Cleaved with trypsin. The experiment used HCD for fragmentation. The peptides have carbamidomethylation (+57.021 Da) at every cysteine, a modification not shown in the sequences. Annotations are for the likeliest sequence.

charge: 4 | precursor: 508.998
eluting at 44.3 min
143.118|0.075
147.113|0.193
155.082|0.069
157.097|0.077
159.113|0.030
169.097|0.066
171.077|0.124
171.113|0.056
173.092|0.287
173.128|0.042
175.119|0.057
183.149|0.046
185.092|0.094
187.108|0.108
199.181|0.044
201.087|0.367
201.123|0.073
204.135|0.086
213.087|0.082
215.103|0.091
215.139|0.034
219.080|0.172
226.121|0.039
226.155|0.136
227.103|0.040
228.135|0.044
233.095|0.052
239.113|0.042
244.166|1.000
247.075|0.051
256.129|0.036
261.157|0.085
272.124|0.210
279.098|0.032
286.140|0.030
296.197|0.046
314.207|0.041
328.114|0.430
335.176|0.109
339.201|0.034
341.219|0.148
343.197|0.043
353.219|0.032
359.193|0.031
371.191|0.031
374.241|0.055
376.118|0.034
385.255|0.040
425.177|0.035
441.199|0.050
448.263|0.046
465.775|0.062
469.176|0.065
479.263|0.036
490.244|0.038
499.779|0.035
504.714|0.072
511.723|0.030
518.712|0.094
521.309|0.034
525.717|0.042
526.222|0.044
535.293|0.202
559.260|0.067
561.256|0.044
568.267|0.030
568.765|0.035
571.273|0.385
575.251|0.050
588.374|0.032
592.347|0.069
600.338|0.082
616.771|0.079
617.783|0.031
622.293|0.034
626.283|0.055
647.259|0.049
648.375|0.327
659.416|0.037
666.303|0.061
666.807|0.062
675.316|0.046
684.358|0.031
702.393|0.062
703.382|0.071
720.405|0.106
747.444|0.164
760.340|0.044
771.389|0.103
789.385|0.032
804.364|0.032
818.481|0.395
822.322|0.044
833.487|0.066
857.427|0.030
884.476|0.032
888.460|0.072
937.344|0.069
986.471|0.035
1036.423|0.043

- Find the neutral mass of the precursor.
  2031.963 Da = 4 × (m/z − 1.00728).

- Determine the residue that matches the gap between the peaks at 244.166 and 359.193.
  That is a gap of 115.027, so it matches aspartate (D) (residue mass 115.027).

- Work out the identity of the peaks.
  y(1)+ = 147.11 | y(2)+ = 244.17 | y(3)+ = 359.19 | y(5)+ = 571.27 | y(5)++ = 286.14 | y(6)+ = 684.36 | y(7)+ = 771.39 | y(8)+ = 884.48 | b(2)+ = 215.10 | b(9)+ = 1036.42 | b(9)++ = 518.71 | b(10)++ = 575.25 | b(12)++ = 675.32 | y(2)-H2O+ = 226.16 | b(12)-H2O++ = 666.30 | a(2)+ = 187.11 | int(LLS-H2O) = 296.20 | int(LLS) = 314.21 | int(PDD) = 328.11 | int(DME) = 376.12 | int(DAHT) = 425.18 | int(LPDD) = 441.20 | b(12)-H2O++ 13C = 666.81

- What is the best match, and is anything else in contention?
  VDMEDAHTHLLSLPDDPK (0.99)